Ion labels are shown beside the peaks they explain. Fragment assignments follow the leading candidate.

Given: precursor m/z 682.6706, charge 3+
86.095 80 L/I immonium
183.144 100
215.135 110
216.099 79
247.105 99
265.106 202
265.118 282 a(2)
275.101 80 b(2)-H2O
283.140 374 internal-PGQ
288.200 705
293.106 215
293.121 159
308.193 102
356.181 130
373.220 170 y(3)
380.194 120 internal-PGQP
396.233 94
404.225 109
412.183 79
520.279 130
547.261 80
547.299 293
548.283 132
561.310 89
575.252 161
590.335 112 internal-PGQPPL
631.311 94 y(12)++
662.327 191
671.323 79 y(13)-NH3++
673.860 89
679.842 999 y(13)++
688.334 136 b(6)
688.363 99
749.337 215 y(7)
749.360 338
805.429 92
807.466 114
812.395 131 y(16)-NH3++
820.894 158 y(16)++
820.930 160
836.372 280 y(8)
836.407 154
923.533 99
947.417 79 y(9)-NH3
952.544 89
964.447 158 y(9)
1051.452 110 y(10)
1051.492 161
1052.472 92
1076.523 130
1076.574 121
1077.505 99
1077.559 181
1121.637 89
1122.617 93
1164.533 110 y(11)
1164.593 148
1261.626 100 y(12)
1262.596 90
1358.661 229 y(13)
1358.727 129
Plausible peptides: {"EYIPGQPPLSQSSDSSPTR": 0.99}
Mods: none | Molecular formula: C87H136N24O33 | Precursor error: +9.7 ppm | Intensity explained: 41% | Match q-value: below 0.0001 | Protein's organism: Homo sapiens

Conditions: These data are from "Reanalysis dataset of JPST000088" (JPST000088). This one is from Homo sapiens. Protein cleavage by trypsin. Note that the instrument was TripleTOF 5600.